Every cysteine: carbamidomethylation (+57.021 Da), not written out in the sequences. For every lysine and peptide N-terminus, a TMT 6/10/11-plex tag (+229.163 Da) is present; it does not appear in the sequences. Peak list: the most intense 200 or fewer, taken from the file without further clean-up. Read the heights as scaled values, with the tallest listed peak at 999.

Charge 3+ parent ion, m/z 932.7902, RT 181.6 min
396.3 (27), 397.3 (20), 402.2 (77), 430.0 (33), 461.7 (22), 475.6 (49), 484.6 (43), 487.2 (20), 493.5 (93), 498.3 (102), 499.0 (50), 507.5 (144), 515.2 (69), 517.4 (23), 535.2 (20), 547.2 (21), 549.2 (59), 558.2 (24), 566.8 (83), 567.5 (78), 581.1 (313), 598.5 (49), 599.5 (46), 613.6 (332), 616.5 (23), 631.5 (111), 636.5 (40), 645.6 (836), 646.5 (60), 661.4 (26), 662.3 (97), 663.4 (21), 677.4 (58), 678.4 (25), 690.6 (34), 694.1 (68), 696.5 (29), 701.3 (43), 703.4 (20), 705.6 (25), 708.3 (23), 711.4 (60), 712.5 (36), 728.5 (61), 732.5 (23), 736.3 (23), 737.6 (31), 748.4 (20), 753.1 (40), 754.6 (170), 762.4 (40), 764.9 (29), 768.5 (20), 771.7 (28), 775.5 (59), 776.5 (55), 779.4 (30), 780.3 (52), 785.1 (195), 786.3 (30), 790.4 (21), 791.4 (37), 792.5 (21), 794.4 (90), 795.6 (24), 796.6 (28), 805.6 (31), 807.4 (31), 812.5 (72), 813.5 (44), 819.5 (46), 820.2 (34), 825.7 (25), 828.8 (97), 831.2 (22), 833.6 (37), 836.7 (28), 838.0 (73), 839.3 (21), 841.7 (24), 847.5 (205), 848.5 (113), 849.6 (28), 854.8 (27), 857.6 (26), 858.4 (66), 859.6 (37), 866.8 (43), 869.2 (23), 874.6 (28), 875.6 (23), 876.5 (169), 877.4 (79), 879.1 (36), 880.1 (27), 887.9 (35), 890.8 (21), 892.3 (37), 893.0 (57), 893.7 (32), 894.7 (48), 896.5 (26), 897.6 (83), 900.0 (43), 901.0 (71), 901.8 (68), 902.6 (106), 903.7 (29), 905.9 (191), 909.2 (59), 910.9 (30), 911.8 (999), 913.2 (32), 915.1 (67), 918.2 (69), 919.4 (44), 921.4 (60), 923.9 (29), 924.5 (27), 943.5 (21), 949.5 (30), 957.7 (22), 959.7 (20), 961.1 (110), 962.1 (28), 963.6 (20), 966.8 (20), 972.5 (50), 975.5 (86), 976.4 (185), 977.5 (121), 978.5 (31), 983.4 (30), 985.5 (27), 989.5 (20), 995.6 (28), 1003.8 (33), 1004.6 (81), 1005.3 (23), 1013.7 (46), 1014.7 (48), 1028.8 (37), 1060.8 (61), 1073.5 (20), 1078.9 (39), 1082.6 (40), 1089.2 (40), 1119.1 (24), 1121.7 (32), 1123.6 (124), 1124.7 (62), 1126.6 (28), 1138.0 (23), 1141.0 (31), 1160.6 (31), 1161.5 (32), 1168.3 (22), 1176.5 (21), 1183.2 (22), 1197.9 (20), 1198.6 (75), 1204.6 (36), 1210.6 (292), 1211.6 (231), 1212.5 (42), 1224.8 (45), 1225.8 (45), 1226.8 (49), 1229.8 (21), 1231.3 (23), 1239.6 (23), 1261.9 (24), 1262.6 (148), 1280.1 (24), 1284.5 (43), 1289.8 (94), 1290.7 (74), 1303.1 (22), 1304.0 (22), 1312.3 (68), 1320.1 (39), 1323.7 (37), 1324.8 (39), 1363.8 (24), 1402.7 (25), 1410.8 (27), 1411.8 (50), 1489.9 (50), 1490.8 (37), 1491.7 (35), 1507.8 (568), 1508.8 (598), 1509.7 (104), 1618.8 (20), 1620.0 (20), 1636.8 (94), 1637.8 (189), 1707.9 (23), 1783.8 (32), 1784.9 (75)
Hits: {"GDIM(ox)ITHFEPSISFEGLCNEVR": 0.99}
Modified residues: oxidation on M4 | Mass error: +0.9 ppm | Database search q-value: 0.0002 | Species: Homo sapiens | Measured neutral mass: 2795.349 Da | Order not fixed by the main ion series: G1-D2, I3-I5, N19-R22
Interpreted peaks:
b2 402.2
b3-NH3 or b7-H2O(2+) 498.3
b7(2+) 507.5
y4 517.4
b8(2+) 581.1
b9(2+) 645.6
b4 or y11(2+) 662.3
y5 677.4
y5 13C 678.4
y13(2+) 754.6
b5 775.5
b12-H2O(2+) 785.1
y6 790.4
b13-H2O(2+) 828.8
y7 847.5
y7 13C 848.5
b6 876.5
b6 13C 877.4
y16(2+) 961.1
b15(2+) 975.5
y8 976.4
y8 13C 977.5
b7 1013.7
y9 1123.6
y9 13C 1124.7
b8 1160.6
y10 1210.6
y10 13C 1211.6
b9 1289.8
b9 13C 1290.7
y11 1323.7
y12 1410.8
y13 1507.8
y13 13C 1508.8
y14 1636.8
y15 1783.8

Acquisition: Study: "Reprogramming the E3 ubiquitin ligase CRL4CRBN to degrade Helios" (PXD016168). The sample was taken from Homo sapiens. Experimental condition: run type: fraction series; strain: Jurkat; material: cells; health: T-cell acute lymphoblastic leukemia cell line; time: 4 hours; tmt channels: vehicle (DMSO) x3, ALV1 1 µM, ALV2 1 µM; fraction: 24. Enzyme used for proteolysis: trypsin. Fragmentation by CID; spectra measured on Orbitrap Fusion Lumos. Fragment m/z values are accurate only to about 0.5.